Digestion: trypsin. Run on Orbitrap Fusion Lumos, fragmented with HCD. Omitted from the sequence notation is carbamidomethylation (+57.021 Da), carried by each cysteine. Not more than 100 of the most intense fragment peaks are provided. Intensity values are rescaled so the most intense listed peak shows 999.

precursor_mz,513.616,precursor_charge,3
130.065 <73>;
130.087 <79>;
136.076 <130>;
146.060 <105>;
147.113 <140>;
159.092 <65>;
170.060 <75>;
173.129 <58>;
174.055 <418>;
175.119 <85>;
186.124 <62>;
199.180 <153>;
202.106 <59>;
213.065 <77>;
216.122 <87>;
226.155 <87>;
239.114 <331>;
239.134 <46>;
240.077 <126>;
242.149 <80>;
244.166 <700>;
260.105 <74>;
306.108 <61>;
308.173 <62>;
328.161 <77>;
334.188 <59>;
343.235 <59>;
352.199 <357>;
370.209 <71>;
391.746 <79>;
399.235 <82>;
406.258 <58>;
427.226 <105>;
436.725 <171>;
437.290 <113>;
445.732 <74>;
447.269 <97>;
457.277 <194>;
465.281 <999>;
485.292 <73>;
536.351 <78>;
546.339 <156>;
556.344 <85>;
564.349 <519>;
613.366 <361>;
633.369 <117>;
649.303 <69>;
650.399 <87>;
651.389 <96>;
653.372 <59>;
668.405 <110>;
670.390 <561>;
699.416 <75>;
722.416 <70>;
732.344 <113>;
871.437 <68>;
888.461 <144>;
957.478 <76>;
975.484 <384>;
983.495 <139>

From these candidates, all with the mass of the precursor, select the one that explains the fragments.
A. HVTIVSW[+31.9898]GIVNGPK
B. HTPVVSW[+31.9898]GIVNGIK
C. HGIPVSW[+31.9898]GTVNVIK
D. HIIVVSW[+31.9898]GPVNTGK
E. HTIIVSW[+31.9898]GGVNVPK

The answer is E.

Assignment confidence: 0.90
Fragment annotation: [(130.087, "y1-NH3"), (147.113, "y1"), (159.092, "W immonium"), (226.155, "y2-H2O"), (239.114, "b2"), (244.166, "y2"), (306.108, "internal SW[+31.9898]"), (328.161, "internal GGVN"), (334.188, "b3-H2O"), (343.235, "y3"), (352.199, "b3"), (370.209, "internal GVNV"), (437.290, "a4"), (447.269, "b4-H2O"), (457.277, "y4"), (465.281, "b4"), (536.351, "a5"), (546.339, "b5-H2O"), (556.344, "y5"), (564.349, "b5"), (613.366, "y6"), (633.369, "b6-H2O"), (651.389, "b6"), (653.372, "y7-NH3"), (670.390, "y7"), (871.437, "y8-NH3"), (888.461, "y8"), (957.478, "y9-H2O"), (975.484, "y9"), (983.495, "b9")]